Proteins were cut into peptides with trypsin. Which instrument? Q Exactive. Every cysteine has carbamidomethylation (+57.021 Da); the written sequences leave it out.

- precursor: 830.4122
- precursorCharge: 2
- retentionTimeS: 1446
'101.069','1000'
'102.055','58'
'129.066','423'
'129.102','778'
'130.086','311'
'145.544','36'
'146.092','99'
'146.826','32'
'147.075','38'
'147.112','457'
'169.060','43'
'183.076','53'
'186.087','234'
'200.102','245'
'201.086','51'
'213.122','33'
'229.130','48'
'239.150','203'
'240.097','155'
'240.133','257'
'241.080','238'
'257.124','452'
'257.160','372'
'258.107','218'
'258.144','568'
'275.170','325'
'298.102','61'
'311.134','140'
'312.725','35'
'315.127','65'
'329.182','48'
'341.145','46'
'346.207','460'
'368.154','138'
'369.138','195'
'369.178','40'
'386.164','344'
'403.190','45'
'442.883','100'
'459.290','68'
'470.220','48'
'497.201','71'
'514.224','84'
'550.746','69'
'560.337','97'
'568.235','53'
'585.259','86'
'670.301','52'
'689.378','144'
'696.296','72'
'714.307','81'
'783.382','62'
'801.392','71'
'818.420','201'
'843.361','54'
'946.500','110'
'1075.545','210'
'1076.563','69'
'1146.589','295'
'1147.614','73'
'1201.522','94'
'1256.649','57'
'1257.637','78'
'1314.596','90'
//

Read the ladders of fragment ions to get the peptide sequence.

Taking the precursor at m/z 830.4122 with its charge of 2+, we get a neutral mass of 1658.810 Da.

y ladder from the C-terminus, baseline water + proton = 19.018:
y1 147.112: +128.094 = K
y2 275.170: +128.058 = Q
y3 346.207: +71.037 = A
y4 459.290: +113.083 = L/I
y5 560.337: +101.047 = T
y6 689.378: +129.041 = E
y7 818.420: +129.042 = E
y9 1075.545: +257.125 = perhaps A + W, or E + K (order unknown)
y10 1146.589: +71.044 = A
Delta (MH+ - last y): 513.23 = unidentified residues

b ions read from the N-terminal end; the starting point is a proton (1.007):
b ion 129.066: +128.059 = perhaps Q, or A + G (order unknown)
b ion 257.124: +128.058 = Q
b ion 386.164: +129.040 = E
b ion 514.224: +128.060 = Q
b ion 585.259: +71.035 = A
b ion 714.307: +129.048 = E
b ion 1201.522: +487.215 = unidentified residues
b ion 1314.596: +113.074 = L/I
Spacing between the final b ion and MH+ minus water: 327.21 = unidentified residues

Between the cleavages of b 714.307 and y 818.420, by the precursor mass: 128.10 = K

From these steps alone: {128.059}QEQAEKEETLAQK. Leu and Ile weigh the same, so both are written L.

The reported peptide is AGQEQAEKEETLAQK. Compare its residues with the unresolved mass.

- AG: calculated 128.059, observed 128.059
Calculated mass 1658.811 Da; observed 1658.810 Da.

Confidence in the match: 0.99
Explained peaks: y1 at 147.112, y2 at 275.170, y3 at 346.207, y4 at 459.290, y5 at 560.337, y6 at 689.378, y7 at 818.420, y9 at 1075.545, y10 at 1146.589, b2 at 129.066, b3 at 257.124, b4 at 386.164, b5 at 514.224, b6 at 585.259, b7 at 714.307, b10^2 at 550.746, b11 at 1201.522, b12 at 1314.596, y1-H2O at 129.102, y1-NH3 at 130.086, y2-H2O at 257.160, y2-NH3 at 258.144, y3-NH3 at 329.182, y7-NH3 at 801.392, y11-H2O at 1256.649, y11-NH3 at 1257.637, b3-NH3 at 240.097, b4-H2O at 368.154, b4-NH3 at 369.138, b5-NH3 at 497.201, b6-NH3 at 568.235, b7-H2O at 696.296, a2 at 101.069, a3 at 229.130, AE-H2O internal at 183.076, GQ internal at 186.087, QA internal at 200.102, AE internal at 201.086, QE internal at 258.107, GQE internal at 315.127, imm E at 102.055